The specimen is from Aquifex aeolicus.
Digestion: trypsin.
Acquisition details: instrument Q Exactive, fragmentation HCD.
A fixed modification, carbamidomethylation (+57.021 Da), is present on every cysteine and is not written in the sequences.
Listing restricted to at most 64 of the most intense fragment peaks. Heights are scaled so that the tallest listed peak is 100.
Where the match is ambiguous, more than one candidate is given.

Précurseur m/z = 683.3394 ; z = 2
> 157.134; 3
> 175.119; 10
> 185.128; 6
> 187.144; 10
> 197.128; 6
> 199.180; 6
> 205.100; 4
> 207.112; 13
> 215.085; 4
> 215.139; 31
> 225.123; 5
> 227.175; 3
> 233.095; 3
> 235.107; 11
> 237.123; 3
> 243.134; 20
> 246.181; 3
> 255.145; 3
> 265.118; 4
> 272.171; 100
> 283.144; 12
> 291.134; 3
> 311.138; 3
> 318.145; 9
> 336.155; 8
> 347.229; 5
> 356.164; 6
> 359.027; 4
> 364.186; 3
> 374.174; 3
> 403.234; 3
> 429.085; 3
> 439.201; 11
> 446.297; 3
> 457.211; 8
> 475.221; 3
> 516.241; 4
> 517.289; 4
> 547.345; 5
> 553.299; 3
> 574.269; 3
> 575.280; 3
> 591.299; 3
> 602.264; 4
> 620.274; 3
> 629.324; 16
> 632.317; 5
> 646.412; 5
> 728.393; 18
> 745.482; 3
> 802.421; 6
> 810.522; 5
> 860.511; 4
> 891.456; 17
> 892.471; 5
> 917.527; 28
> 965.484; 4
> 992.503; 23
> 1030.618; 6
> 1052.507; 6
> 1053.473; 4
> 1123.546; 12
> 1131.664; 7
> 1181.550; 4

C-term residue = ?
Arginine (R)

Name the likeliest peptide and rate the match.
ELMTYVLEDPR (confidence 99%)

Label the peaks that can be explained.
175.119 y1; 205.100 int MT-CO; 215.085 int MT-H2O; 215.139 a2; 225.123 b2-H2O; 233.095 int MT; 237.123 int TY-CO; 243.134 b2; 255.145 y2-NH3; 265.118 int TY; 272.171 y2; 356.164 b3-H2O; 364.186 int TYV; 374.174 b3; 457.211 b4-H2O; 475.221 b4; 516.241 y4; 620.274 b5-H2O; 629.324 y5; 728.393 y6; 891.456 y7; 992.503 y8; 1123.546 y9

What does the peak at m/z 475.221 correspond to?
mz=475.221; ion=b4; description=the first 4 residues (ELMT), charge 1+